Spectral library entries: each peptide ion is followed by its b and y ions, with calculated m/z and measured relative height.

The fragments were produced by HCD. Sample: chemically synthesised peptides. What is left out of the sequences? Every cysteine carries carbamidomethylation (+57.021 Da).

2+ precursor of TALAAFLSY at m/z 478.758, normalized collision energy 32
173.092  19 [b2]
182.081  100 [y1]
269.113  65 [y2]
286.176  20 [b3]
428.250  19 [b5]
575.319  13 [b6]

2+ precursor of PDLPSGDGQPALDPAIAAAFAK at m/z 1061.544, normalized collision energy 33
147.113  14 [y1]
213.087  62 [b2]
218.150  16 [y2]
326.171  33 [b3]
365.218  23 [y3]
423.224  9 [b4]
436.255  18 [y4]
507.293  20 [y5]
510.256  7 [b5]
567.277  4 [b6]
578.330  35 [y6]
628.356  3 [y13++]
682.304  18 [b7]
691.414  9 [y7]
859.504  100 [y9]
867.384  33 [b9]
898.963  17 [y19++]
964.437  4 [b10]
974.531  24 [y10]
1035.474  10 [b11]
1087.615  10 [y11]
1148.558  6 [b12]
1158.652  6 [y12]
1255.704  88 [y13]
1263.585  14 [b13]
1431.675  6 [b15]
1440.785  9 [y15]
1555.812  4 [y16]
1612.833  4 [y17]

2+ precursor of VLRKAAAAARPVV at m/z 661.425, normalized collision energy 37
213.160  9 [b2]
314.207  11 [y3]
369.261  14 [b3]
504.825  40 [b10++]
611.891  100 [y12++]
612.383  67 [y6]
754.457  21 [y8]
825.494  22 [y9]
953.589  27 [y10]

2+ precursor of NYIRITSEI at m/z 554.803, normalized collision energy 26
132.102  49 [y1]
261.145  7 [y2]
278.114  35 [b2]
348.177  9 [y3]
381.219  4 [b6++]
391.198  10 [b3]
449.224  6 [y4]
489.256  14 [b8++]
547.299  9 [b4]
660.383  13 [b5]
718.409  32 [y6]
761.430  34 [b6]
831.493  94 [y7]
848.462  34 [b7]
977.505  100 [b8]
994.557  5 [y8]

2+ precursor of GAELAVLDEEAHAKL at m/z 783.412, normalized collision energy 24
129.066  22 [b2]
132.102  1 [y1]
258.108  78 [b3]
260.197  27 [y2]
331.234  26 [y3]
371.193  50 [b4]
442.230  100 [b5]
468.293  25 [y4]
539.330  17 [y5]
541.298  76 [b6]
562.801  6 [y10++]
598.320  15 [y11++]
618.299  1 [b12++]
654.382  23 [b7]
654.862  25 [y12++]
668.373  10 [y6]
717.865  13 [b14++]
719.383  15 [y13++]
754.901  2 [y14++]
769.409  6 [b8]
797.415  19 [y7]
898.452  3 [b9]
912.442  52 [y8]
1025.526  81 [y9]
1027.494  3 [b10]
1098.531  4 [b11]
1124.595  59 [y10]
1195.632  44 [y11]
1235.590  9 [b12]
1306.627  11 [b13]
1308.716  7 [y12]
1437.758  1 [y13]

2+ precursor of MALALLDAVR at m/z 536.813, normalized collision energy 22
175.119  10 [y1]
203.085  95 [b2]
274.187  6 [y2]
316.169  77 [b3]
343.713  5 [y6++]
345.224  12 [y3]
379.232  1 [y7++]
387.206  65 [b4]
435.774  52 [y8++]
460.251  52 [y4]
471.293  5 [y9++]
500.290  38 [b5]
573.336  100 [y5]
613.374  13 [b6]
686.420  90 [y6]
728.401  3 [b7]
757.457  84 [y7]
799.438  2 [b8]
870.541  54 [y8]
898.507  2 [b9]
941.578  17 [y9]

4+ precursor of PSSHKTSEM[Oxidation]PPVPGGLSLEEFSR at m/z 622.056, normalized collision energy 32
175.119  14 [y1]
185.092  4 [b2]
262.151  10 [y2]
272.124  2 [b3]
366.834  3 [b10+++]
390.698  4 [y6++]
409.219  25 [y3]
501.221  15 [b9++]
537.278  7 [b5]
538.262  48 [y4]
549.748  17 [b10++]
569.279  4 [b17+++]
596.304  15 [y11++]
598.274  13 [b11++]
647.808  92 [b12++]
667.305  100 [y5]
696.335  4 [b13++]
724.846  5 [b14++]
725.358  7 [b7]
753.356  43 [b15++]
780.389  37 [y6]
809.898  9 [b16++]
853.414  10 [b17++]
854.400  6 [b8]
867.421  57 [y7]
1001.436  14 [b9]
1037.526  4 [y9]
1094.548  7 [y10]
1191.600  5 [y11]
1294.610  12 [b12]

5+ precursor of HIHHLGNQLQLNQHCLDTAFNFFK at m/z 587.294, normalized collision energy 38
147.113  20 [y1]
221.128  1 [y3++]
251.150  26 [b2]
263.138  7 [b4++]
270.477  2 [b7+++]
294.181  31 [y2]
319.680  8 [b5++]
348.190  6 [b6++]
351.684  3 [y5++]
388.209  12 [b3]
405.212  34 [b7++]
441.250  18 [y3]
469.241  100 [b8++]
525.268  16 [b4]
525.783  19 [b9++]
555.293  26 [y4]
557.626  2 [b14+++]
589.812  17 [b10++]
610.969  2 [b15+++]
638.352  9 [b5]
646.355  2 [b11++]
687.006  4 [b17+++]
695.374  4 [b6]
702.361  34 [y5]
703.376  16 [b12++]
767.405  3 [b13++]
773.398  10 [y6]
809.417  11 [b7]
874.446  5 [y7]
877.920  2 [y14++]
915.950  2 [b15++]
937.475  5 [b8]
989.473  2 [y8]
1050.559  2 [b9]

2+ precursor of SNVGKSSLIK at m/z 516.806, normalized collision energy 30
147.113  87 [y1]
202.082  100 [b2]
260.197  26 [y2]
301.151  12 [b3]
416.269  24 [y8++]
460.313  3 [y4]
473.290  16 [y9++]
486.267  3 [b5]
547.345  31 [y5]
573.299  9 [b6]
660.331  9 [b7]
675.440  9 [y6]
732.461  89 [y7]
773.415  32 [b8]
831.530  31 [y8]
886.499  27 [b9]

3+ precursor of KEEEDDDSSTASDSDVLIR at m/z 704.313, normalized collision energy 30
175.119  29 [y1]
258.145  6 [b2]
288.203  13 [y2]
387.187  5 [b3]
401.287  22 [y3]
474.675  10 [b8++]
500.355  31 [y4]
516.230  7 [b4]
615.382  19 [y5]
631.257  6 [b5]
683.328  5 [y13++]
702.414  58 [y6]
746.284  7 [b6]
817.441  51 [y7]
861.311  27 [b7]
904.473  100 [y8]
948.343  24 [b8]
975.511  39 [y9]
1035.375  13 [b9]
1076.558  8 [y10]
1136.423  8 [b10]
1163.590  5 [y11]

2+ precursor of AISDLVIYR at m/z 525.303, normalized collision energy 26
175.119  2 [y1]
185.128  30 [b2]
272.160  4 [b3]
332.213  1 [y5++]
338.182  6 [y2]
387.187  8 [b4]
389.727  1 [y6++]
433.243  1 [y7++]
451.266  17 [y3]
489.785  2 [y8++]
500.271  4 [b5]
550.335  22 [y4]
599.340  3 [b6]
663.419  12 [y5]
712.424  1 [b7]
778.446  12 [y6]
865.478  100 [y7]
978.562  1 [y8]

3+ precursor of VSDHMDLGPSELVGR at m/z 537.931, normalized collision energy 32
175.119  8 [y1]
187.108  2 [b2]
222.650  3 [y4++]
232.140  27 [y2]
331.209  58 [y3]
343.134  5 [b6++]
379.214  61 [y7++]
407.725  6 [y8++]
428.187  2 [b8++]
439.194  8 [b4]
444.293  66 [y4]
476.713  5 [b9++]
520.229  3 [b10++]
570.234  9 [b5]
573.336  55 [y5]
584.751  2 [b11++]
641.293  1 [b12++]
655.830  3 [y12++]
660.367  100 [y6]
685.261  42 [b6]
713.343  2 [y13++]
756.859  7 [y14++]
757.420  34 [y7]
798.345  24 [b7]
814.442  17 [y8]
855.367  78 [b8]
927.526  2 [y9]
1039.451  3 [b10]
1042.553  3 [y10]
1168.494  9 [b11]
1173.593  2 [y11]
1281.578  2 [b12]

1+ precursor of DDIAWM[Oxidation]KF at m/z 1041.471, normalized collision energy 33
166.086  1 [y1]
231.061  7 [b2]
294.181  52 [y2]
344.145  89 [b3]
415.182  100 [b4]
441.217  43 [y3]
601.262  28 [b5]
627.296  17 [y4]
698.333  8 [y5]
748.297  8 [b6]
811.417  5 [y6]
926.444  1 [y7]

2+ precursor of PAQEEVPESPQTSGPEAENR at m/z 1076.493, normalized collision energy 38
169.097  19 [b2]
175.119  16 [y1]
289.162  13 [y2]
297.156  55 [b3]
426.198  31 [b4]
489.242  19 [y4]
555.241  43 [b5]
772.358  9 [y7]
859.390  11 [y8]
960.438  9 [y9]
1185.549  24 [y11]
1272.582  26 [y12]
1498.677  100 [y14]
1597.745  12 [y15]